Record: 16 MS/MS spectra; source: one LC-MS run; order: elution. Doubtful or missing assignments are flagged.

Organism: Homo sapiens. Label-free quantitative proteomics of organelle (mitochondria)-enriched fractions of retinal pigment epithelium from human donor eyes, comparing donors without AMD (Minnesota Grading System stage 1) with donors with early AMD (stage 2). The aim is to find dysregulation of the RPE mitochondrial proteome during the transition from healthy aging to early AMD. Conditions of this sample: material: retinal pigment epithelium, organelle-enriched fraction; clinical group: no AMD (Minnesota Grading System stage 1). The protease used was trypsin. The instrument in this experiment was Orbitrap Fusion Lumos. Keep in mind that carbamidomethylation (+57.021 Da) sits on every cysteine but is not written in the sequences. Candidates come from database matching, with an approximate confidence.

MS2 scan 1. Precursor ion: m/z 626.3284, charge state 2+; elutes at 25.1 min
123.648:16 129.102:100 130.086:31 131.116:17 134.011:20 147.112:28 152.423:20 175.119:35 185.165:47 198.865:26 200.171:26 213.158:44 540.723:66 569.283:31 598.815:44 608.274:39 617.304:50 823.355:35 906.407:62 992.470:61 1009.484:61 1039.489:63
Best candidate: unknown

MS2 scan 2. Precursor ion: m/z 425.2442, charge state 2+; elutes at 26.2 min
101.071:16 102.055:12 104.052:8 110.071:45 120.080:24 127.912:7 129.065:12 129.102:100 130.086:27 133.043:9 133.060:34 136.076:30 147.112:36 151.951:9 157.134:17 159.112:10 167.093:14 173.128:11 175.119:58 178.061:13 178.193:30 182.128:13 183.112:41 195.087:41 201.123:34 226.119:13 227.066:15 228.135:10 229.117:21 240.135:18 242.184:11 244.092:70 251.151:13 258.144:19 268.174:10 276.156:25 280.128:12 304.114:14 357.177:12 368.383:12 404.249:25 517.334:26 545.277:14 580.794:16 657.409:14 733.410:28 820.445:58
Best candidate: no peptide assigned
Part of the spectrum fits: LDQVSSEIKEK, charge 3, m/z 425.90; its peaks: y1 147.112, b2 229.117, y2 276.156, b3 357.177, y3 404.249, y4 517.334, y6 733.410, y7 820.445

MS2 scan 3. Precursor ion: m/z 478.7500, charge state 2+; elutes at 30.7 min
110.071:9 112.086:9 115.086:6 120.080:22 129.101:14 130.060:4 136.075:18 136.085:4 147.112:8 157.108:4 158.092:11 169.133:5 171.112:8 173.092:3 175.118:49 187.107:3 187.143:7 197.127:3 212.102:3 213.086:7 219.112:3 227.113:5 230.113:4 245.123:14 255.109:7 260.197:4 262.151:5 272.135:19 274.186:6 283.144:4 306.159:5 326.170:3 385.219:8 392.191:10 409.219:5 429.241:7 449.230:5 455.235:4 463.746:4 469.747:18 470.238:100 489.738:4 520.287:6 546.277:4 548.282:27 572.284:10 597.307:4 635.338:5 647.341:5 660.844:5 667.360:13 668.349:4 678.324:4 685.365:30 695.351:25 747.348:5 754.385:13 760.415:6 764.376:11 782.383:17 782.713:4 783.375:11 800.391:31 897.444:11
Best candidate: RDLYFSR (very strong)
Monoisotopic mass: 955.4876 Da
Explained peaks:
mz,ion
175.118,y1
262.151,y2
409.219,y3
572.284,y4
685.365,y5
800.391,y6
272.135,b2
385.219,b3
548.282,b4
695.351,b5
782.383,b6
157.108,y1-H2O
158.092,y1-NH3
245.123,y2-NH3
392.191,y3-NH3
667.360,y5-H2O
255.109,b2-NH3
678.324,b5-NH3
764.376,b6-H2O
520.287,a4
754.385,a6
469.747,prec-H2O++
470.238,prec-NH3++
112.086,imm. R-NH3
120.080,imm. F
136.075,imm. Y

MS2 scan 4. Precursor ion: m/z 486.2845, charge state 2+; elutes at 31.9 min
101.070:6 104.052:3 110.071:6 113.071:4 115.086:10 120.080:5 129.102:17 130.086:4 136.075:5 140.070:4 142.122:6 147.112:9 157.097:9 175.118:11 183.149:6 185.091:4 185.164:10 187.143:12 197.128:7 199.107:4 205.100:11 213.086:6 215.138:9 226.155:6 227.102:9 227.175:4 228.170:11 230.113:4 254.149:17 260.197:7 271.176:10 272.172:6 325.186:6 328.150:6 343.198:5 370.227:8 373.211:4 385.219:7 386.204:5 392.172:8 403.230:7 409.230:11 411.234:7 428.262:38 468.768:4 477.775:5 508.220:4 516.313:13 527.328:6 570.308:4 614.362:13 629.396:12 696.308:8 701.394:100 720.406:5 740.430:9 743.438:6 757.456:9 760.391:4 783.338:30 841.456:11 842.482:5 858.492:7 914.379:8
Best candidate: LDARIQQK (strong)
Monoisotopic mass: 970.5560 Da
Explained peaks:
mz,ion
147.112,y1
403.230,y3
516.313,y4
743.438,y6
858.492,y7
129.102,y1-H2O
130.086,y1-NH3
385.219,y3-H2O
386.204,y3-NH3
841.456,y7-NH3
477.775,prec-NH3++
101.070,imm. Q
Apparently also in the isolation window: ETVITMSGDDHPR, charge 3, m/z 486.56; its peaks: y1 175.118, y2 272.172, y3 409.230, y6 696.308, y7 783.338, y8 914.379

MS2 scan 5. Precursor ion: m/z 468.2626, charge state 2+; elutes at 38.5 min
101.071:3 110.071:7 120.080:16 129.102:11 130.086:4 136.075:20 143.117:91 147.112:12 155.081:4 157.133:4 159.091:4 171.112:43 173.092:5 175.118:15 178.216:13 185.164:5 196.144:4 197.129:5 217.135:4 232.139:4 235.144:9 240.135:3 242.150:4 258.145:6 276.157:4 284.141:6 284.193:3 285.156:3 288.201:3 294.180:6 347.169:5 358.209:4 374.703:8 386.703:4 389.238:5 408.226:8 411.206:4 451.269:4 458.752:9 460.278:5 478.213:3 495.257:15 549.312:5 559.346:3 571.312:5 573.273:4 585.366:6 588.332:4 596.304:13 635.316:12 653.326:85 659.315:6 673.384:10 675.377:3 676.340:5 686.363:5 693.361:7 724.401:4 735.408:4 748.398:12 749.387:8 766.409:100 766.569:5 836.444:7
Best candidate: VYNGILEK (strong)
Monoisotopic mass: 934.5124 Da
Explained peaks:
mz,ion
147.112,y1
276.157,y2
389.238,y3
559.346,y5
673.384,y6
836.444,y7
129.102,y1-H2O
130.086,y1-NH3
258.145,y2-H2O
235.144,a2
136.075,imm. Y

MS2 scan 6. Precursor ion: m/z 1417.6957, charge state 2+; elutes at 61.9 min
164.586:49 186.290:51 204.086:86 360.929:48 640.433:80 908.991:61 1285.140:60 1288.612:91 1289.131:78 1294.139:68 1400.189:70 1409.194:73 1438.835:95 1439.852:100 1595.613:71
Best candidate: TFPACDGSHNKHNELTGDNVGPLILK (weak)
Explained peaks:
mz,ion
640.433,y6
1285.140,y24-NH3++
1409.194,prec-NH3++

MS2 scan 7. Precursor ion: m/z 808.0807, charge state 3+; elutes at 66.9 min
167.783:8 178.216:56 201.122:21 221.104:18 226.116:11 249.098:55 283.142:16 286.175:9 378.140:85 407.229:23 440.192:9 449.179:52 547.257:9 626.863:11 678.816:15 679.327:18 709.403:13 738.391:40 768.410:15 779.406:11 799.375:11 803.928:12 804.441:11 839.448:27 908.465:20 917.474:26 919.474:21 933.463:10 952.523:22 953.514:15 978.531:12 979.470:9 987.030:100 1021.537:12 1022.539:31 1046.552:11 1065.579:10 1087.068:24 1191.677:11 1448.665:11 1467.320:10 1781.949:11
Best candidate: no peptide assigned

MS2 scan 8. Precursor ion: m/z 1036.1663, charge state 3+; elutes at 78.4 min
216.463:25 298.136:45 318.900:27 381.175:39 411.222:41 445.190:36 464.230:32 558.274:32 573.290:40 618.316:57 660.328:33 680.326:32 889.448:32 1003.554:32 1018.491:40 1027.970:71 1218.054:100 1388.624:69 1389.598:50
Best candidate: no confident match

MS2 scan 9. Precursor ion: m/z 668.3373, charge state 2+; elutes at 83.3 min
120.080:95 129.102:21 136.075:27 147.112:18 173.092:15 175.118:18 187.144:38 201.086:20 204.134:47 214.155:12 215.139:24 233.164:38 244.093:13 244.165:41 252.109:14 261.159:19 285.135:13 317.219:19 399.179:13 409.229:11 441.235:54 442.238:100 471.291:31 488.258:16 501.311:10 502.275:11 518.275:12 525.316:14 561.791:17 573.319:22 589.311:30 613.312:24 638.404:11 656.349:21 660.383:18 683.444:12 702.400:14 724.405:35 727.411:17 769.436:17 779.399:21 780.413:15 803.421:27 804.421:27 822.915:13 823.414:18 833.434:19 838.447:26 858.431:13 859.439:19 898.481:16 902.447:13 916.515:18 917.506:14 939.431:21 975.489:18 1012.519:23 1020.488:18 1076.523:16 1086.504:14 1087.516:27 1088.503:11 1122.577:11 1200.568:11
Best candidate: unidentified
Part of the spectrum fits: FLNEMIAPVM(+15.99)R, charge 2, m/z 668.84; its peaks: y1 175.118, b2 261.159, y4 518.275, y5 589.311, y6 702.400, y7 833.434, y9 1076.523

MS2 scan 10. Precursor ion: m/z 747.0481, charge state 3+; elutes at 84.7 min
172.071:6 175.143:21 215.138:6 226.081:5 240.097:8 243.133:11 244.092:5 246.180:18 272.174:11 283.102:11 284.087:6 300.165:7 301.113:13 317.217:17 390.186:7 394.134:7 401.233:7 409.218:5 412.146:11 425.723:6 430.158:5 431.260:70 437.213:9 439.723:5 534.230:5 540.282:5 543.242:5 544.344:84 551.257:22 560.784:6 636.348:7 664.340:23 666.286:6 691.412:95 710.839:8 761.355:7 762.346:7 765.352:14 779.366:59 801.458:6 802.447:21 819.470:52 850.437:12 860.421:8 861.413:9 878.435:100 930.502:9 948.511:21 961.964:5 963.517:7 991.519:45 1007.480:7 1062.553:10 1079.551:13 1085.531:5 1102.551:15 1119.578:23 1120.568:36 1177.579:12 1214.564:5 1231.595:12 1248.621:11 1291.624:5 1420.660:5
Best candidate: not identified

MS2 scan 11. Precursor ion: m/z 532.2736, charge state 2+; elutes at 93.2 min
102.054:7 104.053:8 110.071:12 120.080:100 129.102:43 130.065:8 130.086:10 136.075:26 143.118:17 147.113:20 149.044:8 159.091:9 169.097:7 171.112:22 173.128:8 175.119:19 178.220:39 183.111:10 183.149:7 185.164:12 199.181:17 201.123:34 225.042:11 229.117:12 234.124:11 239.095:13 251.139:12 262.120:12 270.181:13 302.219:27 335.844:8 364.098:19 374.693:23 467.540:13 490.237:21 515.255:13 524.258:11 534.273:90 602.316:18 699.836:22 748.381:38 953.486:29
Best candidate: none found

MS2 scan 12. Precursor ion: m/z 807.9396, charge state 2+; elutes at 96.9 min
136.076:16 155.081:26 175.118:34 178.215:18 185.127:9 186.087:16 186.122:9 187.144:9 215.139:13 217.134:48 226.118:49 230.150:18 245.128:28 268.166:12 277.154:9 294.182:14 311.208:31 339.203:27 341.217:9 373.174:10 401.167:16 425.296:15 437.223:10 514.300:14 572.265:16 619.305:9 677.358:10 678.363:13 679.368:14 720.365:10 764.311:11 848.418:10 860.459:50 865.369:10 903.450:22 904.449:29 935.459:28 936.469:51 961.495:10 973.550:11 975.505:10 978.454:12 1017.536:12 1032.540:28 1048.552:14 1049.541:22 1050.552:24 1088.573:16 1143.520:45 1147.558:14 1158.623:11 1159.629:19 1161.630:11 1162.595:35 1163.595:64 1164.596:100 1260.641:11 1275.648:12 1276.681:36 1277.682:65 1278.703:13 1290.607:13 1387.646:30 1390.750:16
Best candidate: no confident match

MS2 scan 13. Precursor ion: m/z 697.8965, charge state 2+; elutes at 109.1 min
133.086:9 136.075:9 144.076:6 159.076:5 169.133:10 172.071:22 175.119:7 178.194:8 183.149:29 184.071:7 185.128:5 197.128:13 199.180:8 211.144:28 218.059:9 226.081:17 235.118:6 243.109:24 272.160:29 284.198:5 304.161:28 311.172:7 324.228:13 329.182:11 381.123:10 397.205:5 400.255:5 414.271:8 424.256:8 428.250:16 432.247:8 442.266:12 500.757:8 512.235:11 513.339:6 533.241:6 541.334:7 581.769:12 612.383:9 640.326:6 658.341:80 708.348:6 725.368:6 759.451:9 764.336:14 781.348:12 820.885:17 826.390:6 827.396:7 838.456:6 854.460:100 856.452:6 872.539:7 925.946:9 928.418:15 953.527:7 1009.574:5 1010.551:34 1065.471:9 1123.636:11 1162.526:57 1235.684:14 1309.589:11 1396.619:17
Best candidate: SAILGVPVPEGLDK (very strong)
Monoisotopic mass: 1393.7817 Da
Explained peaks:
mz,ion
432.247,y4
658.341,y6
854.460,y8
953.527,y9
1010.551,y10
1123.636,y11
159.076,b2
272.160,b3
442.266,b5
541.334,b6
640.326,y6-H2O
424.256,b5-H2O
414.271,a5
513.339,a6
284.198,int ILG
512.235,int PEGLD
Apparently also in the isolation window: NGAPIIMSFPHFYQADER, charge 3, m/z 698.33; its peaks: b2 172.071, y1 175.119, b3 243.109, y2 304.161, y6 781.348, y7 928.418, y8 1065.471, y9 1162.526, y10 1309.589, y11 1396.619

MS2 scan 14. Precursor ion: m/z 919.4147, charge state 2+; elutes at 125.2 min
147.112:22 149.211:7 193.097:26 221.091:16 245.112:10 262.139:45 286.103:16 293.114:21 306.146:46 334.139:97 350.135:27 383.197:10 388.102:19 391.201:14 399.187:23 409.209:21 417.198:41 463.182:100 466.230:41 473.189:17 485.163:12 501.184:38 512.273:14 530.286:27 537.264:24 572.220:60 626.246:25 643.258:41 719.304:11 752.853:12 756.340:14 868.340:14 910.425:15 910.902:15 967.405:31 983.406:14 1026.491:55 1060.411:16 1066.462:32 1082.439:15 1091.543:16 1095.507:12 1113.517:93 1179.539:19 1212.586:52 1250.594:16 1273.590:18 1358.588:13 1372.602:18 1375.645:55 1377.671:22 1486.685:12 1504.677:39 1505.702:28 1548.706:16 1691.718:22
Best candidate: no confident match

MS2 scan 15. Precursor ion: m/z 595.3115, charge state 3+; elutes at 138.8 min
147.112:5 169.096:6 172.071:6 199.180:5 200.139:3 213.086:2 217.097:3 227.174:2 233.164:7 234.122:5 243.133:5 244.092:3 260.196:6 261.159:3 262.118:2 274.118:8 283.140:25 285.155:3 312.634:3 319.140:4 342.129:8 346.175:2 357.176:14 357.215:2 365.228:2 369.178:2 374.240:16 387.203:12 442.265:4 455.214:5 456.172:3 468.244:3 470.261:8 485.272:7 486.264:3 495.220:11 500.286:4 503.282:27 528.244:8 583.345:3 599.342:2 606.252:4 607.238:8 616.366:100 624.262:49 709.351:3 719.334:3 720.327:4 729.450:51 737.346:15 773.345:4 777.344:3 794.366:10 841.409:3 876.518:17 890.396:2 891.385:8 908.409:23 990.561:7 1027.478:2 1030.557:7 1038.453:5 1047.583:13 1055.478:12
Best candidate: no reliable match

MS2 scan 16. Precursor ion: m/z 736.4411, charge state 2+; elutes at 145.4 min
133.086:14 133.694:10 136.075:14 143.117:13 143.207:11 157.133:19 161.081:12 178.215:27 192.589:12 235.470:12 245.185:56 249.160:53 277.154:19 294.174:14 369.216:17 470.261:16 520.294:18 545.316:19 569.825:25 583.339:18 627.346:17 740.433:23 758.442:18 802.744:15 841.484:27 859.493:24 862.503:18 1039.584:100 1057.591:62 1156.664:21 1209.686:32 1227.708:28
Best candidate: no confident match